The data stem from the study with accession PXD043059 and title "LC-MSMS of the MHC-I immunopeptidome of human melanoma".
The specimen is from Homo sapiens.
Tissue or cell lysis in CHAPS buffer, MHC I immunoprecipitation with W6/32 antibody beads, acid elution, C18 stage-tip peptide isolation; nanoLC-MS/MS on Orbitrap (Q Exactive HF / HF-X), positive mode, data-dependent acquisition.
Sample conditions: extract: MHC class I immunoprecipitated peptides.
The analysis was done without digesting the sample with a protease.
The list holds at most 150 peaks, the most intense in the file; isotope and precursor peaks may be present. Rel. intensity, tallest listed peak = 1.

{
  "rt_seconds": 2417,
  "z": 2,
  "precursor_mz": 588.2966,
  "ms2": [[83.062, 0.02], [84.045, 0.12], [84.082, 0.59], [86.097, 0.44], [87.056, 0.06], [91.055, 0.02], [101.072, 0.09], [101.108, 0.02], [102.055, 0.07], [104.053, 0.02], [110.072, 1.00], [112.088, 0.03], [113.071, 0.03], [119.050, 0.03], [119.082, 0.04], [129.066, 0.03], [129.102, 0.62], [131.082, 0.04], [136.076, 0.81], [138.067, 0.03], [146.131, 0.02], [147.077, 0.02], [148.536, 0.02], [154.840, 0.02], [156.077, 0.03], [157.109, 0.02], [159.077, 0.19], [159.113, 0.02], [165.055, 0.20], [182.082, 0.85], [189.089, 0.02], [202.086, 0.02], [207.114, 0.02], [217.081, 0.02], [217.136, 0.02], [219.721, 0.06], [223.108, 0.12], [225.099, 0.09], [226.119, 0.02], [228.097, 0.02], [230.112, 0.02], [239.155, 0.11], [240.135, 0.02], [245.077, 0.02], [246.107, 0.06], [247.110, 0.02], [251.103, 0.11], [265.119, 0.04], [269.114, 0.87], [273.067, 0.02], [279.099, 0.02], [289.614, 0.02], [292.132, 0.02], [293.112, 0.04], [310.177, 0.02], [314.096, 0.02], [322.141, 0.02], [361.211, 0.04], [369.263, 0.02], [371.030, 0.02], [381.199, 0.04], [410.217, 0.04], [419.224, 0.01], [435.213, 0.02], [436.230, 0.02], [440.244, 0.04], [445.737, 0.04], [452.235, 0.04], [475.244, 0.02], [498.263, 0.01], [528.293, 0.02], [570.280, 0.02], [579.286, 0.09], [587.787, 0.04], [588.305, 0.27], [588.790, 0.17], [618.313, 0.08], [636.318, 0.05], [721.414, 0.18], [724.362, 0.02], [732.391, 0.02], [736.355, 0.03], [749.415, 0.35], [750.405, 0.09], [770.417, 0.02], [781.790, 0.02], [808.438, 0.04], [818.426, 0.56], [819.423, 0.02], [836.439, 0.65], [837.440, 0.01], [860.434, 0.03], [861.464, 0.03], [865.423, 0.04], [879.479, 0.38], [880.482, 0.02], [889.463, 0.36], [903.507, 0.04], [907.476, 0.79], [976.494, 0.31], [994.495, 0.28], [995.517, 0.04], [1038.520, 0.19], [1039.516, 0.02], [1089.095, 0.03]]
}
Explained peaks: 110.072 imm(H), 269.114 y2, 182.082 y1, 136.076 imm(Y), 907.476 b9, 836.439 b8, 818.426 b8-H2O, 86.097 imm(L/I), 879.479 a9, 889.463 b9-H2O, 749.415 b7, 976.494 b10-H2O, 994.495 b10, 1038.520 y10, 159.077 int(SA), 721.414 a7, 251.103 y2-H2O, 225.099 b2, 579.286 parent-H2O^2, 618.313 b6-H2O, 246.107 int(SAS), 636.318 b6, 410.217 b8-NH3^2, 452.235 b4, 131.082 int(SA-CO), 381.199 b3, 112.088 imm(R-NH3), 724.362 y7, 322.141 y3-H2O, 732.391 b7-NH3, 435.213 b4-NH3, 1039.516 y10 iso1, 819.423 b8-H2O iso1, 880.482 a9 iso1, 247.110 int(SAS) iso1, 228.097 int(SAS-H2O), 837.440 b8 iso1
Peptide matches:
1) HSRAPSLSASY (0.99)
PTMs: none
Matched intensity: 70%
Cleavages seen: 9 of 10
From protein: Dermatan-sulfate epimerase (DSE, Q9UL01)
Protein's organism: Homo sapiens